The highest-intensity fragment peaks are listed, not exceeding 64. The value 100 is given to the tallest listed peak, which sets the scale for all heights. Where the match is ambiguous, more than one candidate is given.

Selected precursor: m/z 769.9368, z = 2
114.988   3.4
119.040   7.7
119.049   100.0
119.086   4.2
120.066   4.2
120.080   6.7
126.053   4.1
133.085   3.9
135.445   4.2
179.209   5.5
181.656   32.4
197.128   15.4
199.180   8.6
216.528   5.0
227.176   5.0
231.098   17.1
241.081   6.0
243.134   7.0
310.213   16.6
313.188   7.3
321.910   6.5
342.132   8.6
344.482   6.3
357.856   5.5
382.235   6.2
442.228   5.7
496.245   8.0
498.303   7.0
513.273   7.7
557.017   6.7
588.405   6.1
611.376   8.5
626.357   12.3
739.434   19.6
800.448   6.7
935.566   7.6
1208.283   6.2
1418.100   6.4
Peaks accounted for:
ion	m/z
y1	120.066
y7	800.448
b3	313.188
b4	442.228
b5	513.273
b6	626.357
b7	739.434
b9	935.566
y2-H2O	231.098
b5-NH3	496.245
internal IPV	310.213
Candidate: QALEALIPVLLEET
Conf.: 99%
Lower-ranked matches: none found
Theoretical neutral mass: 1537.8603 Da
Intensity explained: 28%
Organism: Mycobacterium tuberculosis

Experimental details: Species of origin: Mycobacterium tuberculosis H37Rv. Protein cleavage by trypsin. Acquired on Orbitrap Eclipse.